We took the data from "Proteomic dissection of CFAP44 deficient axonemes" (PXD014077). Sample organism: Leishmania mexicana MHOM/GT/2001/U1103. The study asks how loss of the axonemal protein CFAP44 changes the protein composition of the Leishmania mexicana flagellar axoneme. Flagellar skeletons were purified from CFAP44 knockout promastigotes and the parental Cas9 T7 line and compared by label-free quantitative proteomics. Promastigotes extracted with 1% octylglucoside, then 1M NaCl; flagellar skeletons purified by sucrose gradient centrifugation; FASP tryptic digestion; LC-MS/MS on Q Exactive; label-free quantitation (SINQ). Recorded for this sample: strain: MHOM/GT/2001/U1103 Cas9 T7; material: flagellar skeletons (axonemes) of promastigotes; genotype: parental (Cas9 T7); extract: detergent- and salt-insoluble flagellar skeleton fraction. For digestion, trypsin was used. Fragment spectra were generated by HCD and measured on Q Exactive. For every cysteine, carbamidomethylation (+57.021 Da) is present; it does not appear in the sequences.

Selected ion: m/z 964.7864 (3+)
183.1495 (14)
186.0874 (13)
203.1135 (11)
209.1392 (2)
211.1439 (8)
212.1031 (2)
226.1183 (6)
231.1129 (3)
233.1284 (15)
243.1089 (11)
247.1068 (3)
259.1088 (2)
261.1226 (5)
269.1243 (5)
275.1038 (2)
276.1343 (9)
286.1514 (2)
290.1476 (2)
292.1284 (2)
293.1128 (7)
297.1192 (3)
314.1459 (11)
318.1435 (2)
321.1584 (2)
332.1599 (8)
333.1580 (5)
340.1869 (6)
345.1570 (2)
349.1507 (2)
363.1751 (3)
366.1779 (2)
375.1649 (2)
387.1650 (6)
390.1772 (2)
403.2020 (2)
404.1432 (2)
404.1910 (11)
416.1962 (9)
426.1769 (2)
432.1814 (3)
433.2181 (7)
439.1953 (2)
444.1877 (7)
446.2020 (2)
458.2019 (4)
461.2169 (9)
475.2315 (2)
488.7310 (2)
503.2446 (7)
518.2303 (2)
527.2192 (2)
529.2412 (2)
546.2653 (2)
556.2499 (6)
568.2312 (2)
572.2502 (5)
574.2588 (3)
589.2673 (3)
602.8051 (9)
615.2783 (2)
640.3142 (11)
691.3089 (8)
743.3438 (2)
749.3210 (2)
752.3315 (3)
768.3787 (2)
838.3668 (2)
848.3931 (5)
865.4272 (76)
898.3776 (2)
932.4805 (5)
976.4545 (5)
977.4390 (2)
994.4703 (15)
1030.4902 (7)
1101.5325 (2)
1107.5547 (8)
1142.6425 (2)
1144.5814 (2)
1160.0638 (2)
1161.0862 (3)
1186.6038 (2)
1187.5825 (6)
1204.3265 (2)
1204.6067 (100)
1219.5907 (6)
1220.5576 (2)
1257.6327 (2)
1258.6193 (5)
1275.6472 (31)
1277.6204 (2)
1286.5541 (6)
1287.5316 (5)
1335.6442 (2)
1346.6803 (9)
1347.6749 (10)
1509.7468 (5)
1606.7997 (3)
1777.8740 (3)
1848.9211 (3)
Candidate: AGGQFQYEYAGGGPYAAPIEPQHVNDR
Match confidence: 99%
Formula: C129H182N36O41
Calculated mass: 2891.3263 Da
Precursor mass error: +3.8 ppm
Bond coverage: 19 of 26
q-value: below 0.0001
Source protein: Uncharacterized protein (LMXM_14_1020, E9APU7)
Taxon: Leishmania mexicana
Precursor neutral mass: 2891.337 Da
Order not shown by the fragments: A1-G3, E8-Y9, H23-V24, D26-R27
Fragment ions: {"290.1476": "y2", "404.1910": "y3", "640.3142": "y5", "768.3787": "y6", "865.4272": "y7", "433.2181": "y7++", "994.4703": "y8", "1107.5547": "y9", "1204.6067": "y10", "602.8051": "y10++", "1275.6472": "y11", "1346.6803": "y12", "1509.7468": "y13", "1606.7997": "y14", "1777.8740": "y17", "1848.9211": "y18", "186.0874": "b3", "314.1459": "b4", "461.2169": "b5", "589.2673": "b6", "752.3315": "b7", "1286.5541": "b13", "387.1650": "y3-NH3", "848.3931": "y7-NH3", "976.4545": "y8-H2O", "977.4390": "y8-NH3", "488.7310": "y8-H2O++", "1186.6038": "y10-H2O", "1187.5825": "y10-NH3", "1257.6327": "y11-H2O", "1258.6193": "y11-NH3", "297.1192": "b4-NH3", "444.1877": "b5-NH3", "572.2502": "b6-NH3", "286.1514": "a4", "183.1495": "int. PI-CO", "211.1439": "int. PI", "212.1031": "int. GGP", "226.1183": "int. PQ", "233.1284": "int. PY-CO", "243.1089": "int. GGQ", "261.1226": "int. PY", "269.1243": "int. GGGP", "275.1038": "int. YE-H2O", "276.1343": "int. QF", "292.1284": "int. QY", "293.1128": "int. YE", "318.1435": "int. GPY", "332.1599": "int. PYA", "333.1580": "int. GQF", "340.1869": "int. PIE", "349.1507": "int. YAGG", "363.1751": "int. PQH", "375.1649": "int. GGPY", "390.1772": "int. GGQF", "439.1953": "int. FQY", "1347.6749": "y12 M+1"}